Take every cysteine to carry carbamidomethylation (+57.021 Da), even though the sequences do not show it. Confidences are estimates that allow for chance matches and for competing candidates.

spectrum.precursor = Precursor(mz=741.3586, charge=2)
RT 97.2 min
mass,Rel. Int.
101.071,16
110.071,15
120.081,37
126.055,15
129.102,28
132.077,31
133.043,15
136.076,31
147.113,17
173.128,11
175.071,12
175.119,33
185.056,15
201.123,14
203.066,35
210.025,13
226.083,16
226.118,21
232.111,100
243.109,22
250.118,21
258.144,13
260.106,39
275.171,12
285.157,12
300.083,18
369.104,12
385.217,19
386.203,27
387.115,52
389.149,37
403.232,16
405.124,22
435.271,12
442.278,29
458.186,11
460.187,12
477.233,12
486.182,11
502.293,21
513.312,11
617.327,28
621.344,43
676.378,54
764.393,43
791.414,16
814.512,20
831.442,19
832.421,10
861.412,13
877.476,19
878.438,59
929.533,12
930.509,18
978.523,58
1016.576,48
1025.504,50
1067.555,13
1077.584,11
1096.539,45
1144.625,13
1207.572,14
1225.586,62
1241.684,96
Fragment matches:
147.113,y1
275.171,y2
403.232,y3
502.293,y4
617.327,y5
764.393,y6
877.476,y7
978.523,y8
1077.584,y9
203.066,b2
405.124,b4
129.102,y1-H2O
258.144,y2-NH3
385.217,y3-H2O
386.203,y3-NH3
185.056,b2-H2O
300.083,b3-H2O
387.115,b4-H2O
486.182,b5-H2O
175.071,a2
477.233,int(TLFD)
101.071,Q immonium
120.081,F immonium
Top candidate: DSDSVTLFDVQQK, probability 99%
Mods: none
Molecular formula: C63H100N16O25
Theoretical neutral mass: 1480.7046 Da
Precursor error: -1.3 ppm
Share of listed intensity explained: 32%
Backbone bonds with an ion: 10 of 12
Measured neutral mass: 1480.703 Da

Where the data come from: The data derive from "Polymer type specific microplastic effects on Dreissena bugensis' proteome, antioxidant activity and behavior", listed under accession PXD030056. Sample source (organism): Dreissena rostriformis bugensis. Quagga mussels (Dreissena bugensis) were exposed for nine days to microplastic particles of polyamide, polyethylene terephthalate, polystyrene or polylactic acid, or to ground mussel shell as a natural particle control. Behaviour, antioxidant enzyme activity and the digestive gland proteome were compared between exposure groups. Recorded for this sample: material: digestive gland. Enzyme used for proteolysis: trypsin. The data come from Q Exactive HF-X.